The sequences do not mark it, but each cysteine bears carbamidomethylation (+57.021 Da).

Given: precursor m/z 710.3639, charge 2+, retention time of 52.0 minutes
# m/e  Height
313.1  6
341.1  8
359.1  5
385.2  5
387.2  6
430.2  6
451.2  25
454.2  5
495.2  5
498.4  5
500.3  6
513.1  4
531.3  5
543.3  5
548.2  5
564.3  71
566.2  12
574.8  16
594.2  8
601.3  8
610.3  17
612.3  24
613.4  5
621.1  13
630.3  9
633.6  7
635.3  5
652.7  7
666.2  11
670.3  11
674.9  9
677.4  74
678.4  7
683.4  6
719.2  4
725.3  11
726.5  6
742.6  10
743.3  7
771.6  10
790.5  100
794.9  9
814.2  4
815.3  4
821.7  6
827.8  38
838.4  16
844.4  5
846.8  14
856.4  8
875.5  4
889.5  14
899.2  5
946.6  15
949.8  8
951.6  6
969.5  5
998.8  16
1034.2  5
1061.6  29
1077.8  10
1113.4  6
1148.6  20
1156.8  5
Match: EAASN(deam)GVLLLM(ox)ER - confident
Formula: C59H102N16O22S
Error: +4.0 ppm
Cleavages seen: 9 of 12
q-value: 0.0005
Peak annotations: 341.1 = b4-H2O; 359.1 = b4; 451.2 = y3; 513.1 = b6-H2O; 564.3 = y4; 574.8 = y10++; 610.3 = y11++; 612.3 = b7-H2O; 630.3 = b7; 677.4 = y5; 678.4 = y5 13C; 725.3 = b8-H2O; 726.5 = b8-H2O 13C; 743.3 = b8; 790.5 = y6; 838.4 = b9-H2O; 856.4 = b9; 889.5 = y7; 946.6 = y8; 951.6 = b10-H2O; 969.5 = b10; 1061.6 = y9; 1148.6 = y10

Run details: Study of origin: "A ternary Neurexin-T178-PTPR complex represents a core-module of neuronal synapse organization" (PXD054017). The study's record names Mus musculus and Rattus norvegicus. Recorded for this sample: material: brain membrane fraction; treatment: affinity purification with anti-NRX1-3; method: Orbitrap Elite, CID top10. Proteolysis was carried out with trypsin. MS/MS fragmentation: CID. The fragment scans are low resolution (about ±0.5 m/z).